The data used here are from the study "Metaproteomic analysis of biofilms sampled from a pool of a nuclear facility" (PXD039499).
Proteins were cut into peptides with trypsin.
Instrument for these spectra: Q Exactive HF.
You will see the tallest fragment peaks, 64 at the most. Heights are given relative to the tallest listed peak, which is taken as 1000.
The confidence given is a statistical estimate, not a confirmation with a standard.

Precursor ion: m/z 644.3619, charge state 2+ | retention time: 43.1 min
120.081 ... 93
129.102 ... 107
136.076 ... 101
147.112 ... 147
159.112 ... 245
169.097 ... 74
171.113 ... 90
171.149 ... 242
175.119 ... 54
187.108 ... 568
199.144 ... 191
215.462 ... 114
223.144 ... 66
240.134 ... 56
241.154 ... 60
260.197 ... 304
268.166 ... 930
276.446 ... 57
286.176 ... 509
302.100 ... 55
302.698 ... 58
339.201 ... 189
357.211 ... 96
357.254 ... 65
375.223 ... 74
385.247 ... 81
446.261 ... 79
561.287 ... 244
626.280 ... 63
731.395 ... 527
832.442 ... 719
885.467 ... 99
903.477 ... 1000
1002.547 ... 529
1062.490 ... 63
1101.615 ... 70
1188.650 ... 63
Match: VSVVATGIDADLK
Estimated probability: 99%
Elemental formula: C56H98N14O20; Monoisotopic mass: 1286.7082 Da; Mass error: +0.8 ppm; Intensity explained: 87%; Backbone bonds with an ion: 11 of 12; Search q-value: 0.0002
Fragment matches: 129.102 [y1-H2O], 147.112 [y1], 159.112 [a2], 169.097 [b2-H2O], 171.113 [internal VA], 171.149 [internal VV-CO], 187.108 [b2], 199.144 [internal VV], 260.197 [y2], 268.166 [b3-H2O], 286.176 [b3], 302.100 [internal DAD], 357.211 [y3-H2O], 375.223 [y3], 385.247 [b4], 446.261 [y4], 561.287 [y5], 731.395 [y7], 832.442 [y8], 885.467 [y9-H2O], 903.477 [y9], 1002.547 [y10], 1101.615 [y11], 1188.650 [y12]